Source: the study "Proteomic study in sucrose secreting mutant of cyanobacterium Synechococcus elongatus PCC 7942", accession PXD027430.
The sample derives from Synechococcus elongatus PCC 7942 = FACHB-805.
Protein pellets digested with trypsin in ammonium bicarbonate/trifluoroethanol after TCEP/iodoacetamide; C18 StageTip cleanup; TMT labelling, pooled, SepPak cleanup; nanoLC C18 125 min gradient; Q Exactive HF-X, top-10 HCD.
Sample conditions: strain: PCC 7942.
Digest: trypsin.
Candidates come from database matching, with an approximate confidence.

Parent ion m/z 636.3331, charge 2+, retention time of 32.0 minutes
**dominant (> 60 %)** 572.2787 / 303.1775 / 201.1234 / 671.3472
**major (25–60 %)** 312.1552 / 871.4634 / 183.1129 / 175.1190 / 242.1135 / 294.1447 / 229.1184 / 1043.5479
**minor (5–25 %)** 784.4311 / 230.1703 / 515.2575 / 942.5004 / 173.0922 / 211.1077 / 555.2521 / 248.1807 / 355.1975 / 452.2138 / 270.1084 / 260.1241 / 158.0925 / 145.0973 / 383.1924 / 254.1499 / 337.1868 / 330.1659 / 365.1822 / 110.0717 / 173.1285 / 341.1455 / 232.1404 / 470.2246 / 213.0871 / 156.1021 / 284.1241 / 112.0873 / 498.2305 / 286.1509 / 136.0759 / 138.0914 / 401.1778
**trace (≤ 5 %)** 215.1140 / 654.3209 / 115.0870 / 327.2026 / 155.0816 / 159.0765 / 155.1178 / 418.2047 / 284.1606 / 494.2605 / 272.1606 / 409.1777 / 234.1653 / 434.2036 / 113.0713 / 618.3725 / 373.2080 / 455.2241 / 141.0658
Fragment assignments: 175.12 [y1] | 232.14 [y2] | 303.18 [y3] | 158.09 [y1-NH3] | 215.11 [y2-NH3] | 286.15 [y3-NH3] | 112.09 [Imm-R-NH3]
Rank 1: (+42.01)-MPRGVAPAFAGR [90%]
Elemental formula: C56H90N18O14S
Calculated monoisotopic mass: 1270.6605 Da
Precursor mass error: -6.9 ppm
Share of listed intensity explained: 15%
Cleavages seen: 3 of 11
Observed mass: 1270.652 Da